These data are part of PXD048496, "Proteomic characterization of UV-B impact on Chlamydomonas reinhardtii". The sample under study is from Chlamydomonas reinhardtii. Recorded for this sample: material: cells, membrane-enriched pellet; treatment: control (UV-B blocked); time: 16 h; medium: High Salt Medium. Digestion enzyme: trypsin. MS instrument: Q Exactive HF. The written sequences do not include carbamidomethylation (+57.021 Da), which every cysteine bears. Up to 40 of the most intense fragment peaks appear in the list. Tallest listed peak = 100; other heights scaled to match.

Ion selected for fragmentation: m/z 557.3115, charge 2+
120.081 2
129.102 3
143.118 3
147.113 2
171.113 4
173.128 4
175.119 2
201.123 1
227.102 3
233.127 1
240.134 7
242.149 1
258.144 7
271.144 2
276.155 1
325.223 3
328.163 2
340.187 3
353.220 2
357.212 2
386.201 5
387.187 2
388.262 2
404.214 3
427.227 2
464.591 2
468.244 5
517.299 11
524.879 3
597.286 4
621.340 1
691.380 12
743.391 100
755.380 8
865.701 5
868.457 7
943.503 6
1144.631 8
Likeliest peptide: GLSIPELQEK
Confidence in the match: 99%
Modifications: none | Chemical formula: C49H84N12O17 | Calculated monoisotopic mass: 1112.6077 Da | Precursor error: +0.6 ppm | Share of listed intensity explained: 75% | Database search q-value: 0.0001 | Protein match: Citrate synthase (CHLRE_12g514750v5, A8JHC9) | Residues: 99-108 | Observed mass: 1112.608 Da | Residues the ladder does not order: G1-L2, P5-E6
Fragment matches:
  743.391 y6
  517.299 y4
  258.144 b3
  240.134 b3-18
  943.503 y8
  468.244 PELQ internal
  386.201 y3-18
  597.286 PELQE internal
  173.128 LS-28 internal
  171.113 b2
  143.118 a2
  129.102 y1-18
  404.214 y3
  227.102 PE internal
  340.187 IPE internal
  387.187 y3-17
  353.220 b4-18
  147.113 y1
  276.155 y2
  242.149 LQ internal
  201.123 LS internal